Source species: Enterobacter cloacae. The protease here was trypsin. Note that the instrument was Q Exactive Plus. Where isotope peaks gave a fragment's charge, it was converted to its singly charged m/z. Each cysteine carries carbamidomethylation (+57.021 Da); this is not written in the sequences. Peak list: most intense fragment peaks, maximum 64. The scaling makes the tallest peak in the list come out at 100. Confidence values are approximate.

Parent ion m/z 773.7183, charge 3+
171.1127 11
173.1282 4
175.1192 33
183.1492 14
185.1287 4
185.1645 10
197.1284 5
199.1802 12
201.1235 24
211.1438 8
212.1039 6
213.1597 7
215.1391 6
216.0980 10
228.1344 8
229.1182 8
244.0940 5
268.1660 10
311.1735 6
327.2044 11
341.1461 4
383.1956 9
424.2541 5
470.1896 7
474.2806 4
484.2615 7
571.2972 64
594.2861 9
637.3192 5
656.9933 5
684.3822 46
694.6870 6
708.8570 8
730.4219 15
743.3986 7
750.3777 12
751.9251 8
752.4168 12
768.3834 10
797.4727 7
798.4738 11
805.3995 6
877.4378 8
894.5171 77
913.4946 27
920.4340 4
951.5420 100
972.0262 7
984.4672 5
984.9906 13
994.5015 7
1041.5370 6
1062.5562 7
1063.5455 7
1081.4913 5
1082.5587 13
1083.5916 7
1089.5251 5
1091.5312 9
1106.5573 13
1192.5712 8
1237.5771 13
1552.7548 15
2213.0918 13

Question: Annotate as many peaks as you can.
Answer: y1 +R at 175.12, y4 +TAH at 484.26, y5 +S at 571.30, y6 +I at 684.38, y7 +L at 797.47, y8 +P at 894.52, y9 +G at 951.54, b4 at 311.17, b5 +L at 424.25, b8 +DQT at 768.38, b10 +PE at 994.50, b12 +NE at 1237.58, b8-H2O at 750.38, GL internal at 171.11, IS-CO internal at 173.13, PL-CO internal at 183.15, IS internal at 201.12, PL internal at 211.14, GPG internal at 212.10, DQ-CO internal at 216.10, LD internal at 229.12, DQ internal at 244.09, PGL internal at 268.17, PEN internal at 341.15, PGLD internal at 383.20, PENE internal at 470.19

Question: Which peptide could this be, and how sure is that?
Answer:
* VGPGLDQTPENEMGPLISTAHR (0.99)